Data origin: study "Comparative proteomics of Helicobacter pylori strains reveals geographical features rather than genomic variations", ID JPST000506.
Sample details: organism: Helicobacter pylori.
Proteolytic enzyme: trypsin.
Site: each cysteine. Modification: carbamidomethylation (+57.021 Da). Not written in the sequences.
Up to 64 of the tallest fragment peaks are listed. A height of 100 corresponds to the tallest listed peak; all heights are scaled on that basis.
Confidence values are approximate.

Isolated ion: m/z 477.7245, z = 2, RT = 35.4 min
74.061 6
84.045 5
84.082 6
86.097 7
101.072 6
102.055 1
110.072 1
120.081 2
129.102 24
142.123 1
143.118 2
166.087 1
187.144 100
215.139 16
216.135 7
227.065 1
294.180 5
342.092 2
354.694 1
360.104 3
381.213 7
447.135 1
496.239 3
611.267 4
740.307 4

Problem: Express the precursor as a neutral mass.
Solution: A neutral mass of 953.434 Da follows from (m/z − 1.00728) × 2.

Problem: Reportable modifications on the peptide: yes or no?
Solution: No modification to report.

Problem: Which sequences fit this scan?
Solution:
1) TLEDDSKF 99%

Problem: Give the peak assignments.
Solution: 187.14 -> a2; 215.14 -> b2; 86.10 -> immonium L/I; 216.14 -> int SK; 381.21 -> y3; 84.08 -> immonium K-NH3; 74.06 -> a1; 294.18 -> y2; 84.05 -> immonium E-H2O; 611.27 -> y5; 740.31 -> y6; 496.24 -> y4; 360.10 -> int EDD; 342.09 -> int EDD-H2O; 120.08 -> immonium F; 447.14 -> int EDDS; 166.09 -> y1; 102.06 -> immonium E

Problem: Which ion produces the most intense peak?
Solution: The ion a2 gives the peak at m/z 187.144; it corresponds to the first 2 residues (TL), charge 1+, minus CO.

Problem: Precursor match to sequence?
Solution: Error +0.3 ppm vs. calculated m/z 477.7244.